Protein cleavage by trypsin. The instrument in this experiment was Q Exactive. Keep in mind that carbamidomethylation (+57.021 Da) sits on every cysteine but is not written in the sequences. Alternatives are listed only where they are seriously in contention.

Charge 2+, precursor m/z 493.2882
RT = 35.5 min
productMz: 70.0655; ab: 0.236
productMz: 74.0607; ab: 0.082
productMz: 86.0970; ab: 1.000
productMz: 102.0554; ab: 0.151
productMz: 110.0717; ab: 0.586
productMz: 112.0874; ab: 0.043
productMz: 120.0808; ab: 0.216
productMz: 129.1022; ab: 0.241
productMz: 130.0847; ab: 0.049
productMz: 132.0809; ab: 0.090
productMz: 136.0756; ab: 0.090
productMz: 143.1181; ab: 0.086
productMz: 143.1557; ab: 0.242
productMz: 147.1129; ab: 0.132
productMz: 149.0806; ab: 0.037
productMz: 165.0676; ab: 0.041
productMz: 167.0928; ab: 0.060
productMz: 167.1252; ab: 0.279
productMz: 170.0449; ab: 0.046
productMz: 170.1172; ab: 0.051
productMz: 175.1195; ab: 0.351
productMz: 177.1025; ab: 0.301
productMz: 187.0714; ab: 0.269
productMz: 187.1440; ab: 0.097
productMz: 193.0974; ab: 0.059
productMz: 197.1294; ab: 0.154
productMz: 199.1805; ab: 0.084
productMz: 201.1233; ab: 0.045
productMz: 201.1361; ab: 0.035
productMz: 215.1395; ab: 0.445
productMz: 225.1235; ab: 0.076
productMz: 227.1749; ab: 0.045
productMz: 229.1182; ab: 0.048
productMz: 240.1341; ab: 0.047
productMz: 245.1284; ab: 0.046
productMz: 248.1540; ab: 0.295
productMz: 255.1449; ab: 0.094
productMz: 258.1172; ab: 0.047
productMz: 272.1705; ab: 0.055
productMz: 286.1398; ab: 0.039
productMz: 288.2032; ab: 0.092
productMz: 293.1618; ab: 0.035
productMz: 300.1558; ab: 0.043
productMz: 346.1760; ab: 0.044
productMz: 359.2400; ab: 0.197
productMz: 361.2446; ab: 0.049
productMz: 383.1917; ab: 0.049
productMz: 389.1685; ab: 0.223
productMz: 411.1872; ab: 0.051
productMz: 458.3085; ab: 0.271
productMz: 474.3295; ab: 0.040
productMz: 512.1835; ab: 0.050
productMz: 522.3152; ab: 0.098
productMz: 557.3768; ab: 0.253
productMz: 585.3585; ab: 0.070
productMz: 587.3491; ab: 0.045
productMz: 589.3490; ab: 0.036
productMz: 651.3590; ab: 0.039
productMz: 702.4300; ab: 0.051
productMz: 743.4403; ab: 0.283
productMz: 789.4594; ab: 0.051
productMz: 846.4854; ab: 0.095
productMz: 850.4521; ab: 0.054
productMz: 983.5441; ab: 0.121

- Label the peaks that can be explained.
  y1 +R at 175.1195; y2 +L at 288.2032; y3 +A at 359.2400; y4 +V at 458.3085; y5 +V at 557.3768; y7 +GE at 743.4403; b3 +EIG at 300.1558; b2-18 at 225.1235; b4-18 at 411.1872; a1 at 102.0554; a2 at 215.1395; internal-GEV at 286.1398; imm(L/I) at 86.0970; imm(R-17) at 112.0874

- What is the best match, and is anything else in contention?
  EIGEVVALR, almost certain
Likely interfering peptide: HGSLGFLPR, 2+, precursor 492.28. Ions: y2 at 272.1705; y5 at 589.3490; y6 at 702.4300; y7 at 789.4594; y8 at 846.4854